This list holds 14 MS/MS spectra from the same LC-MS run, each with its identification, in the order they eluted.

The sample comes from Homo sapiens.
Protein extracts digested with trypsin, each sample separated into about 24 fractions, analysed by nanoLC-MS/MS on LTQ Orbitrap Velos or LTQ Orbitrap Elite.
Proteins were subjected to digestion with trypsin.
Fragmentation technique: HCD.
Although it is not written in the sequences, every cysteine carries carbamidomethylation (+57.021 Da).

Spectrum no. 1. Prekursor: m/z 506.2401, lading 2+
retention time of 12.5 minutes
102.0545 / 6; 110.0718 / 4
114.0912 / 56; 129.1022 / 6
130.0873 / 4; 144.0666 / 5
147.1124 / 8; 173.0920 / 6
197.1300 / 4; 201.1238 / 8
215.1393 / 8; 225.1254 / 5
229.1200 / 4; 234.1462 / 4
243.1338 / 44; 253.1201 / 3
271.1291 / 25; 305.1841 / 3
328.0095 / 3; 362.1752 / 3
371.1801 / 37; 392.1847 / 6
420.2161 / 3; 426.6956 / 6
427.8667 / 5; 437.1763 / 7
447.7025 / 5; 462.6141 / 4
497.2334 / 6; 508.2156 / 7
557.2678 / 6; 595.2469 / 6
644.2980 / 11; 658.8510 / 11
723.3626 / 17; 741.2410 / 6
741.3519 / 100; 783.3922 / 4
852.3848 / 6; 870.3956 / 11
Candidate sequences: {"[Acetyl]-VEPSHDASK": "firm, 99%"}
Mass error: -1.2 ppm | Cleavages seen: 8 of 8 | From protein: Filamin-A (FLNA, P21333)
Peak annotations: y7 (741.3519), a1 (114.0912), a2 (243.1338), y7^2 (371.1801), b2 (271.1291), y6 (644.2980), y8 (870.3956), y1 (147.1124), internal PSHDA (508.2156), internal PSHD (437.1763), y8-H2O^2 (426.6956), y8-H2O (852.3848), y5 (557.2678), y1-H2O (129.1022), imm. E (102.0545), internal PSHDAS (595.2469), parent-H2O^2 (497.2334), y2 (234.1462), y1-NH3 (130.0873), imm. H (110.0718), b2-H2O (253.1201), y4 (420.2161), y3 (305.1841), y7-H2O^2 (362.1752)

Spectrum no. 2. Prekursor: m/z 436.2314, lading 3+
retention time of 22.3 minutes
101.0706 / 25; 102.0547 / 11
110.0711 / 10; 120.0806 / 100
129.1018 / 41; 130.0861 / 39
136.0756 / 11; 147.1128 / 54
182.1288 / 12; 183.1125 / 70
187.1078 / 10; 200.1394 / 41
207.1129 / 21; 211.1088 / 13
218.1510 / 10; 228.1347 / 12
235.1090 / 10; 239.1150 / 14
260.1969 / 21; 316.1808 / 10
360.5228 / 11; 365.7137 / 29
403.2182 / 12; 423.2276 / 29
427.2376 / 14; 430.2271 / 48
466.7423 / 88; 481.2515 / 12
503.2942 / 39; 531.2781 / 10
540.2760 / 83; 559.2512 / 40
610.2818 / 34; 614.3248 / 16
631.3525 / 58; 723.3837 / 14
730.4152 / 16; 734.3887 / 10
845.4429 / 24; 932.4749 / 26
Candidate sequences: {"QVFSDVQAREK": "firm, 99%"}
Mass error: +3.6 ppm | Cleavages seen: 7 of 10 | From protein: Dystrophin (DMD, P11532)
Peak annotations: imm. F (120.0806), y8^2 (466.7423), y9^2 (540.2760), y5 (631.3525), y1 (147.1128), parent-H2O^3 (430.2271), y1-H2O (129.1018), a2 (200.1394), b5-H2O (559.2512), y4 (503.2942), y1-NH3 (130.0861), y6^2 (365.7137), y7^2 (423.2276), y8 (932.4749), a1 (101.0706), y7 (845.4429), internal FS-CO (207.1129), y6 (730.4152), y5-NH3 (614.3248), b2-NH3 (211.1088), b2 (228.1347), imm. E (102.0547), y9^3 (360.5228), y9-H2O^2 (531.2781), internal FS (235.1090), y5^2 (316.1808)

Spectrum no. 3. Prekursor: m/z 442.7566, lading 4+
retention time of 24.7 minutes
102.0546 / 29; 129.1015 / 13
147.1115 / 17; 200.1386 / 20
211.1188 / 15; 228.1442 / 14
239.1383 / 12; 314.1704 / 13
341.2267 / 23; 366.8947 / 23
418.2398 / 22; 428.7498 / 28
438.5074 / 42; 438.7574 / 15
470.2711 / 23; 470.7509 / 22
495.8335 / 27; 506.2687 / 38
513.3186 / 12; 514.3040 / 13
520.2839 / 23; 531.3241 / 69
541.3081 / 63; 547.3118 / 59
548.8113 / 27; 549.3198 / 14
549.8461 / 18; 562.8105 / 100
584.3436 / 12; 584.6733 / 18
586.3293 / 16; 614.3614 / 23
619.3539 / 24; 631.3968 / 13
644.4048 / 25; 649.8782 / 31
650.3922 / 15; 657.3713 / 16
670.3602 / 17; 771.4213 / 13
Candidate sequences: {"ARIEAENRALILRDK": "good, 90%"}
Mass error: -8.0 ppm | Cleavages seen: 11 of 14 | From protein: Plectin (PLEC, Q15149)
Peak annotations: b10^2 (562.8105), y4 (531.3241), b5 (541.3081), parent-NH3^4 (438.5074), b9^2 (506.2687), y11^2 (649.8782), imm. E (102.0546), y5 (644.4048), b11^2 (619.3539), y10^2 (614.3614), y9^3 (366.8947), b3 (341.2267), b4 (470.2711), b8^2 (470.7509), y3 (418.2398), y9^2 (549.8461), y1 (147.1115), parent-NH3^4 isotope (438.7574), b2-NH3 (211.1188), b2 (228.1442), b8^3 (314.1704), y1-H2O (129.1015), y13^3 (514.3040), y4-H2O (513.3186)

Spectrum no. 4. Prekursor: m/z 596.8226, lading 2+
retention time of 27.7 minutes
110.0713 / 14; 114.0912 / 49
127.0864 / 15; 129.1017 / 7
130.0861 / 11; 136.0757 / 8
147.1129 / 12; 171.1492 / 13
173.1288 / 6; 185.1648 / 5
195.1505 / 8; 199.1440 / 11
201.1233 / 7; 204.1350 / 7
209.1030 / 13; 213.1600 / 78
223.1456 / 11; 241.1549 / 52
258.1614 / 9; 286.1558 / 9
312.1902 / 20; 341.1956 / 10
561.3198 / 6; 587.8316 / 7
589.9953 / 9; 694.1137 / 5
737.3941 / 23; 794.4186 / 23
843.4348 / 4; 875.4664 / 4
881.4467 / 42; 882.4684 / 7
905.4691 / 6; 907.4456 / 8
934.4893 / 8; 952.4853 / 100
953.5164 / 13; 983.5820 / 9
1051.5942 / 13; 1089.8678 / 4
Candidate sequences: {"[Acetyl]-VVASGPGLEHGK": "firm, 99%"}
Mass error: +4.9 ppm | Cleavages seen: 7 of 11 | From protein: Filamin-B (FLNB, O75369)
Peak annotations: y10 (952.4853), a2 (213.1600), b2 (241.1549), a1 (114.0912), y9 (881.4467), y7 (737.3941), y8 (794.4186), b3 (312.1902), imm. H (110.0713), y1 (147.1129), y1-NH3 (130.0861), b2-H2O (223.1456), y3 (341.1956), y2 (204.1350), y1-H2O (129.1017)

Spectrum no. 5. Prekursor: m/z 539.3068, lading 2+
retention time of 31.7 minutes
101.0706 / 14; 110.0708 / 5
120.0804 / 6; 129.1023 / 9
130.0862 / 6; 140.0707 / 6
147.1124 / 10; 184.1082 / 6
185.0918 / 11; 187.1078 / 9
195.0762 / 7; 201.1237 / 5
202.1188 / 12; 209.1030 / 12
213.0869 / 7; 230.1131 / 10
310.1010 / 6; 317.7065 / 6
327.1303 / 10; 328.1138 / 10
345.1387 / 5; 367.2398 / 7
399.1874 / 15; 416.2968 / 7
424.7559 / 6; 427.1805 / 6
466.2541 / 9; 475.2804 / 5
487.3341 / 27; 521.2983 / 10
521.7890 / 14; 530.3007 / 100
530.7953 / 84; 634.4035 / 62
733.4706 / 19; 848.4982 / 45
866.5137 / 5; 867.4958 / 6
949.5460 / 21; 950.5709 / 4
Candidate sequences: {"QTDVFARLK": "firm, 99%"}
Mass error: +1.1 ppm | Cleavages seen: 7 of 8 | From protein: Intermembrane lipid transfer protein VPS13C (VPS13C, Q709C8)
Peak annotations: parent-H2O^2 (530.3007), parent-NH3^2 (530.7953), y5 (634.4035), y7 (848.4982), y4 (487.3341), y8 (949.5460), y6 (733.4706), a1 (101.0706), a2 (202.1188), b3-NH3 (328.1138), y1 (147.1124), b2 (230.1131), b3-H2O (327.1303), y1-H2O (129.1023), b8^2 (466.2541), b2-NH3 (213.0869), y6^2 (367.2398), y3 (416.2968), y7^2 (424.7559), imm. F (120.0804), y5^2 (317.7065), b4-NH3 (427.1805), y1-NH3 (130.0862), b3 (345.1387), y8^2 (475.2804)

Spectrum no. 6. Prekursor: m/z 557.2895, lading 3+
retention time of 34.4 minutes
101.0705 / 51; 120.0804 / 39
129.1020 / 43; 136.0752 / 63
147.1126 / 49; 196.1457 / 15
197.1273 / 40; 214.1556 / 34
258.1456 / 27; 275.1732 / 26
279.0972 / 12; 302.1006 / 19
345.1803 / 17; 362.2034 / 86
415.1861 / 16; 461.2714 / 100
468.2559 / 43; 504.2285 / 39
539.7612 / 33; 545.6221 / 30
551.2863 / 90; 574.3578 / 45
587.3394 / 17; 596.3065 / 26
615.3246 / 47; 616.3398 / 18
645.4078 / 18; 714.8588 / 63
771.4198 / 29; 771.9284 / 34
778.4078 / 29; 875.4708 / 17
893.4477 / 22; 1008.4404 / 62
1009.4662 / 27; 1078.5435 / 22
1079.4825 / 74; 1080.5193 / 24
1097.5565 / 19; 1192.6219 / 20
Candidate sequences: {"QLSRFYDDAIVSQK": "good, 90%"}
Mass error: -0.3 ppm | Cleavages seen: 6 of 13 | From protein: U5 small nuclear ribonucleoprotein 200 kDa helicase (SNRNP200, O75643)
Peak annotations: y4 (461.2714), parent-H2O^3 (551.2863), y3 (362.2034), b9-NH3 (1079.4825), imm. Y (136.0752), y12^2 (714.8588), b8-NH3 (1008.4404), a1 (101.0705), y1 (147.1126), b5-NH3 (615.3246), y5 (574.3578), b4-NH3 (468.2559), y1-H2O (129.1020), b8-H2O^2 (504.2285), imm. F (120.0804), a2 (214.1556), y2-NH3 (258.1456), y2 (275.1732), internal DDA (302.1006), y3-NH3 (345.1803), internal YD (279.0972)

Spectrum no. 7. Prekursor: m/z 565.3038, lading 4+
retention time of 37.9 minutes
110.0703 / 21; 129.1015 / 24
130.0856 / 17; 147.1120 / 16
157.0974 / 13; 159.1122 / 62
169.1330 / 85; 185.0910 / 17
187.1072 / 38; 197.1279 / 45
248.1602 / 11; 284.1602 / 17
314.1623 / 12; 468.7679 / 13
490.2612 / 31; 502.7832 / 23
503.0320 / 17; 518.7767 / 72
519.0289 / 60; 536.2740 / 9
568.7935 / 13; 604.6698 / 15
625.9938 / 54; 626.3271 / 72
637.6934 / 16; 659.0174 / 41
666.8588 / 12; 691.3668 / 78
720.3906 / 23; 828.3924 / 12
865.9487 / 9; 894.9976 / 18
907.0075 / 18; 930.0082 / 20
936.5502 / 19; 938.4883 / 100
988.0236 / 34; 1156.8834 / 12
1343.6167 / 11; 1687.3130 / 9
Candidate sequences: {"VSPVSYLRVSM[Oxidation]SPVLHTQNK": "good, 90%"}
Mass error: -1.2 ppm | Cleavages seen: 7 of 19 | From protein: Nuclear pore membrane glycoprotein 210 (NUP210, Q8TEM1)
Peak annotations: y16^2 (938.4883), internal PV-CO (169.1330), y18^3 (691.3668), y16^3 isotope (626.3271), y18^4 (518.7767), a2 (159.1122), y18^4 isotope (519.0289), y16^3 (625.9938), internal PV (197.1279), y17^3 (659.0174), b2 (187.1072), y17^2 (988.0236), y4 (490.2612), y1-H2O (129.1015), imm. H (110.0703), internal SP (185.0910), b3 (284.1602), y1-NH3 (130.0856), y1 (147.1120), y8^2 (468.7679), internal SP-CO (157.0974), y5^2 (314.1623)

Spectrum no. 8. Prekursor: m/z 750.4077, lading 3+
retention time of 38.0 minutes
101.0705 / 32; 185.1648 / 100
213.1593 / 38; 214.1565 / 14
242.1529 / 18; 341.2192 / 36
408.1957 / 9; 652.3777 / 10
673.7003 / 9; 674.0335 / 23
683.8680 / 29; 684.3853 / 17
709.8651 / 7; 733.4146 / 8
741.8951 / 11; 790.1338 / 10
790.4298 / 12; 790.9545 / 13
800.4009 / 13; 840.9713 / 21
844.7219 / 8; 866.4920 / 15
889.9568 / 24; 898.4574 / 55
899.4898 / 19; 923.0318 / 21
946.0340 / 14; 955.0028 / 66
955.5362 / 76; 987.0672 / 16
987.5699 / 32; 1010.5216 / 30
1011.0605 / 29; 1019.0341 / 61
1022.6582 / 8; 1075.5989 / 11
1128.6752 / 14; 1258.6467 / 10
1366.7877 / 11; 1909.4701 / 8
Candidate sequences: {"VIQLDTNVPVRLTPTGHNM[Oxidation]K": "good, 90%"}
Mass error: +0.7 ppm | Cleavages seen: 7 of 19 | From protein: Intermembrane lipid transfer protein VPS13A (VPS13A, Q96RL7)
Peak annotations: a2 (185.1648), y17^2 (955.0028), y18^2 (1019.0341), y16^2 (898.4574), b2 (213.1593), b3 (341.2192), imm. Q (101.0705), y18-NH3^2 (1010.5216), y12^2 (683.8680), y16-NH3^2 (889.9568), internal IQ (242.1529), internal IQ-CO (214.1565), y14^2 (790.4298), b6-H2O (652.3777), y3 (408.1957), y13^2 (733.4146)

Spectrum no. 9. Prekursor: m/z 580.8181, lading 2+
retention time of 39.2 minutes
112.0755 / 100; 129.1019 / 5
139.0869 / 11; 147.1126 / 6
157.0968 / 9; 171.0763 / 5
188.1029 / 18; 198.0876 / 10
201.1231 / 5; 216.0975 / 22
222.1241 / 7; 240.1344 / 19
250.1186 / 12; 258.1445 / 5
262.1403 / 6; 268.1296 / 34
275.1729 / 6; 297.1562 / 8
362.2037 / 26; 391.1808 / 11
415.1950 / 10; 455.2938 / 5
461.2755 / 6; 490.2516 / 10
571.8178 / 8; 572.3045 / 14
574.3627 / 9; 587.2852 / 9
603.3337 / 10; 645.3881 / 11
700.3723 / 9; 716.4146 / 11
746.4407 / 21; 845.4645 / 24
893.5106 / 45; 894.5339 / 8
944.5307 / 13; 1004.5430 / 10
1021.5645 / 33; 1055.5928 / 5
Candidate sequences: {"[Acetyl]-PQFTALVSQK": "firm, 99%"}
Mass error: -1.8 ppm | Cleavages seen: 9 of 9 | From protein: Spectrin beta chain, erythrocytic (SPTB, P11277)
Peak annotations: a1 (112.0755), y8 (893.5106), b2 (268.1296), y9 (1021.5645), y3 (362.2037), internal SQ (216.0975), y7 (746.4407), a2 (240.1344), internal SQ-CO (188.1029), parent-NH3^2 (572.3045), b2-H2O (250.1186), y6 (645.3881), y9-NH3 (1004.5430), b3 (415.1950), internal SQ-H2O (198.0876), b6 (700.3723), b5 (587.2852), y5 (574.3627), parent-H2O^2 (571.8178), y1 (147.1126), y4 (461.2755), y2 (275.1729), y2-NH3 (258.1445), y1-H2O (129.1019)

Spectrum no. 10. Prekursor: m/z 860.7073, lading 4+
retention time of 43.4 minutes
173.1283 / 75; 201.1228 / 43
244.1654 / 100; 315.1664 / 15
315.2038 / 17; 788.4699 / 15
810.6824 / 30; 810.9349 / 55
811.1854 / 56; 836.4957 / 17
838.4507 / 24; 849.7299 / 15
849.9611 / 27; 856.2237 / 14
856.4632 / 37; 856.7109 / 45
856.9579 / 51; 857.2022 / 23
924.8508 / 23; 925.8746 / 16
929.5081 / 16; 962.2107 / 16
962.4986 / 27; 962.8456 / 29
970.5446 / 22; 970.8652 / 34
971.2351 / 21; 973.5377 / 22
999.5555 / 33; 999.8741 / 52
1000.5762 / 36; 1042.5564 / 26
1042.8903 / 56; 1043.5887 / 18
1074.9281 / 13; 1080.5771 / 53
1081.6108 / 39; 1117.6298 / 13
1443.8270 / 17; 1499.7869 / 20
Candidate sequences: {"TVNESHGSVERSSLTLATAINQRGIYVIQAPK": "good, 90%"}
Mass error: -6.3 ppm | Cleavages seen: 9 of 31 | From protein: E3 ubiquitin-protein ligase RNF213 (RNF213, Q63HN8)
Peak annotations: y2 (244.1654), a2 (173.1283), b29^3 isotope (1042.8903), y30^4 2nd isotope (811.1854), y30^4 isotope (810.9349), y30^3 (1080.5771), b28^3 (999.8741), parent-NH3^4 2nd isotope (856.9579), parent-NH3^4 isotope (856.7109), b2 (201.1228), parent-NH3^4 (856.4632), y28^3 (999.5555), y30^4 (810.6824), b29^3 (1042.5564), y26^3 (924.8508), parent-NH3^4 3rd isotope (857.2022), y27^3 (970.5446), y15^2 (836.4957), y3 (315.2038), b3 (315.1664), parent-H2O^4 (856.2237)

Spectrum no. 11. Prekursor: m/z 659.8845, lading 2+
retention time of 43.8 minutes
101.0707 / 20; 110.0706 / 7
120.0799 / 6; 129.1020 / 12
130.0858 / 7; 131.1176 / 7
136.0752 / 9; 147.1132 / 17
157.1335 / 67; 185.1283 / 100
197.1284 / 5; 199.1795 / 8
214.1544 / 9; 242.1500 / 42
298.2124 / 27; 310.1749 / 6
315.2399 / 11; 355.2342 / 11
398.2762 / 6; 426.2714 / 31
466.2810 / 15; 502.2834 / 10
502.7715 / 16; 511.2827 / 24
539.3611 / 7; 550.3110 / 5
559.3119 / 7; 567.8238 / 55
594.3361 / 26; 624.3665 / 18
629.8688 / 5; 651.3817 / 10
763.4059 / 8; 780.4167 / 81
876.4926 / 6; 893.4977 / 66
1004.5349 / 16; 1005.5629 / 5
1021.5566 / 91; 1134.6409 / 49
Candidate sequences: {"ALLQLWQRYK": "firm, 99%"}
Mass error: -1.0 ppm | Cleavages seen: 9 of 9 | From protein: Nesprin-1 (SYNE1, Q8NF91)
Peak annotations: b2 (185.1283), y7 (1021.5566), y5 (780.4167), a2 (157.1335), y6 (893.4977), y8^2 (567.8238), y8 (1134.6409), internal LQ (242.1500), b4 (426.2714), b3 (298.2124), y4 (594.3361), y7^2 (511.2827), imm. Q (101.0707), y9^2 (624.3665), y1 (147.1132), y7-NH3 (1004.5349), y7-NH3^2 (502.7715), y3 (466.2810), y1-H2O (129.1020), internal LLQ (355.2342), internal LQ-CO (214.1544), imm. Y (136.0752), y1-NH3 (130.0858), y8-NH3^2 (559.3119), y2 (310.1749), a4 (398.2762)

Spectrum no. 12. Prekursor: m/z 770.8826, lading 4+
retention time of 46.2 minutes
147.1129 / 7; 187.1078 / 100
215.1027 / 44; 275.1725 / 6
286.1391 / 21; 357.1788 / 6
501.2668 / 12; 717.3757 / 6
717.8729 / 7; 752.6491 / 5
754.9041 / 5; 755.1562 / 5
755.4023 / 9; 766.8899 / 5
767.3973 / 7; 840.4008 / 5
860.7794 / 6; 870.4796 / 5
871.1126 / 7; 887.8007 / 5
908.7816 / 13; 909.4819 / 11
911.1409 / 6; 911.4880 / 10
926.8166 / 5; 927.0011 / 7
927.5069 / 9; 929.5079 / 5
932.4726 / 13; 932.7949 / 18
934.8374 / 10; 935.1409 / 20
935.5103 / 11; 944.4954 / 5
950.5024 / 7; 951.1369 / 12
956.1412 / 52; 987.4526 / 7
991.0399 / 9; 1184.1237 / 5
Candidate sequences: {"DVAAIQARVDALERESQQLM[Oxidation]DSHPEQK": "good, 90%"}
Mass error: +0.7 ppm | Cleavages seen: 8 of 26 | From protein: Spectrin beta chain, erythrocytic (SPTB, P11277)
Peak annotations: a2 (187.1078), y25^3 (956.1412), b2 (215.1027), b3 (286.1391), y24^3 (932.4726), y23^3 (908.7816), y4 (501.2668), b14^2 isotope (755.4023), y1 (147.1129), y2 (275.1725), b4 (357.1788), y7 (840.4008), b14^2 (754.9041)

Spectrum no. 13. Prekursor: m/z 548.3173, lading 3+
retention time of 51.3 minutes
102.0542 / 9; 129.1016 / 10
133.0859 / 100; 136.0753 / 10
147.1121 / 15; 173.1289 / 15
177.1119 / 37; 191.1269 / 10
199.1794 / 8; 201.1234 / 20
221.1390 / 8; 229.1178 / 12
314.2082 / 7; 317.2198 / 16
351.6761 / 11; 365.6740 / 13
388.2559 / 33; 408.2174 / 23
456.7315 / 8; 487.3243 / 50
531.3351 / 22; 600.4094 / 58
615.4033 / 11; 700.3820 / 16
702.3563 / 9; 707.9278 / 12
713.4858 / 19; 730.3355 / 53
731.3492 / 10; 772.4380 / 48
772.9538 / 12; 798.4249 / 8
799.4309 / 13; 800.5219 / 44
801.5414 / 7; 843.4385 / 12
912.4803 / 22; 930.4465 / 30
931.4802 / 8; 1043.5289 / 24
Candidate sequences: {"VEERN[Deamidated]TISLLVAGLK": "firm, 99%"}
Mass error: -0.0 ppm | Cleavages seen: 10 of 14 | From protein: Cytoplasmic dynein 1 heavy chain 1 (DYNC1H1, Q14204)
Peak annotations: y6 (600.4094), b6 (730.3355), y5 (487.3243), y14^2 (772.4380), y8 (800.5219), y4 (388.2559), b8 (930.4465), b9 (1043.5289), a2 (201.1234), y7 (713.4858), y3 (317.2198), y1 (147.1121), b6^2 (365.6740), b2 (229.1178), y13^2 (707.9278), y1-H2O (129.1016), imm. E (102.0542), b8-H2O^2 (456.7315), internal ISL (314.2082)

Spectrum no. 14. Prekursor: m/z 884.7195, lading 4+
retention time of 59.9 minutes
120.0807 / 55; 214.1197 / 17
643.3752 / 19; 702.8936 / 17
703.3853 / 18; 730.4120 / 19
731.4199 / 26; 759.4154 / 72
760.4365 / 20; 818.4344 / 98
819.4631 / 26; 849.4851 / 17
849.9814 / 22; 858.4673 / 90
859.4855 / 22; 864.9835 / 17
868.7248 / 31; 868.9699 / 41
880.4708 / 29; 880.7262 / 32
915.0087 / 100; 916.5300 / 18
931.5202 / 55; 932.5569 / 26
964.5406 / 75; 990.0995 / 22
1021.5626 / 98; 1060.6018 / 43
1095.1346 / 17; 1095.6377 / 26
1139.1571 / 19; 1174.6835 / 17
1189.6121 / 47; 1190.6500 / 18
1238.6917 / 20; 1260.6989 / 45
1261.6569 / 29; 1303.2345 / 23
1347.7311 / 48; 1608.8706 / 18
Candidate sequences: {"QIRSIIM[Oxidation]RENFIPTIVNFSAEEISDAIREK": "good, 90%"}
Mass error: -0.4 ppm | Cleavages seen: 10 of 29 | From protein: Cytoplasmic dynein 1 heavy chain 1 (DYNC1H1, Q14204)
Peak annotations: b15^2 (915.0087), y7 (818.4344), b17^2 (1021.5626), b14^2 (858.4673), b16^2 (964.5406), b12^2 (759.4154), y8 (931.5202), imm. F (120.0807), y10 (1189.6121), parent-CH4SO^4 isotope (868.9699), parent-NH3^4 isotope (880.7262), parent-CH4SO^4 (868.7248), y22^2 (1261.6569), parent-NH3^4 (880.4708), b18^3 (730.4120), internal VN (214.1197)